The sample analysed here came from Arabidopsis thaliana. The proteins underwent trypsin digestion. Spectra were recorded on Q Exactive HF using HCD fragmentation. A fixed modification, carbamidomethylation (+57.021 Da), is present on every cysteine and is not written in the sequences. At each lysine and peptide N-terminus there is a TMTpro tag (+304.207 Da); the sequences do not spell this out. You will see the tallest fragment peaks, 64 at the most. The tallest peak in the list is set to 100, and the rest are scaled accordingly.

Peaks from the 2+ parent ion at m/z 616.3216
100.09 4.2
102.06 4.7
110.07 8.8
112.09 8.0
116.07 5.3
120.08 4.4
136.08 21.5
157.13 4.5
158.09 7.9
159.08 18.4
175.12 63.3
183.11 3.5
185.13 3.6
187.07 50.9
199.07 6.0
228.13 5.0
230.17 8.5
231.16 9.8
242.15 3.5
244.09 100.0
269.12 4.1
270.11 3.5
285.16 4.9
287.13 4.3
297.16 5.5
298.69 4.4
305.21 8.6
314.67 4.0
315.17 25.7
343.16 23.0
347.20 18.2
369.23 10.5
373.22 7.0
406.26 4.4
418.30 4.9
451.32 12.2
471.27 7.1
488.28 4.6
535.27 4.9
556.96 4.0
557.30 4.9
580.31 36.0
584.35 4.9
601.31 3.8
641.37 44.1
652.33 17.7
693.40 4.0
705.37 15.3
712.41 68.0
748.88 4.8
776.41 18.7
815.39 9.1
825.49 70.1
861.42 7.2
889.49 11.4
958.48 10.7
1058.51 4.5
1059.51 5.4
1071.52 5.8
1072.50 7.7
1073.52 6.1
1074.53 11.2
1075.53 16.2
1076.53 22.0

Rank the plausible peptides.
1. TMDYLER - highly likely

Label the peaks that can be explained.
175.12 -> y1, 580.31 -> y4, 136.08 -> imm. Y, 652.33 -> b3, 815.39 -> b4, 305.21 -> intact tag, 112.09 -> imm. R-NH3, 158.09 -> y1-NH3, 102.06 -> imm. E, 406.26 -> b1, 287.13 -> y2-NH3

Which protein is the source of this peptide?
Eukaryotic translation initiation factor 3 subunit A (TIF3A1, Q9LD55), residues 687 to 693; it is shared, with other genes numbering 3.